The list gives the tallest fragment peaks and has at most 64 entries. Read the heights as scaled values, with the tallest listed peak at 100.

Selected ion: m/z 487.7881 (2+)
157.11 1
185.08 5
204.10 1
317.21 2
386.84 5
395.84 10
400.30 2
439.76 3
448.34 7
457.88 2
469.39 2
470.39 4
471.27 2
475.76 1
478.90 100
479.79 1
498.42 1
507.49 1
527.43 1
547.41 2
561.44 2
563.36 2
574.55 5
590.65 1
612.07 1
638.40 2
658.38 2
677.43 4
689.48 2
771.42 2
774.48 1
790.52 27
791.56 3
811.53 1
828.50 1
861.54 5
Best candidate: IATQLMLGK
Confidence: near certain, 99%
Error: -1.4 ppm
Share of listed intensity explained: 77%
Bonds covered: 7 of 8
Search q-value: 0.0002
Observed mass: 973.562 Da
Residues the ladder does not order: L7-G8
What each peak is: 317.21 y(3) +LGK, 448.34 y(4) +M, 561.44 y(5) +L, 689.48 y(6) +Q, 790.52 y(7) +T, 395.84 y(7)++, 861.54 y(8) +A, 185.08 b(2) +IA, 658.38 b(6), 828.50 b(8) +LG, 478.90 prec-H2O++, 791.56 y(7) isotope

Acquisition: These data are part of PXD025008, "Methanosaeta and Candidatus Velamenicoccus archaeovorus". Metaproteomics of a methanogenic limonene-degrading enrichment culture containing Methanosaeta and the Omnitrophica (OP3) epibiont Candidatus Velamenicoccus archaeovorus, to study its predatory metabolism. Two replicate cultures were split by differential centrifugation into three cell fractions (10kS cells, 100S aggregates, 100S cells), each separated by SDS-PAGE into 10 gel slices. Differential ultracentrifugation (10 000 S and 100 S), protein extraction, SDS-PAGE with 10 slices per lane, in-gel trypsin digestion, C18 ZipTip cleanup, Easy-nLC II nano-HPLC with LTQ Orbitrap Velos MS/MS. Sample details: run type: fraction series; organism: Methanosaeta and Candidatus Velamenicoccus archaeovorus (enrichment culture); material: cells; medium: methanogenic medium with limonene as carbon source; extract: 10 000 S pellet (10kS cells); fraction: gel slice 01. Digestion enzyme: trypsin. How were the spectra acquired? On LTQ Orbitrap Velos, using CID. Fragment masses are of low resolution, good to about 0.5 m/z.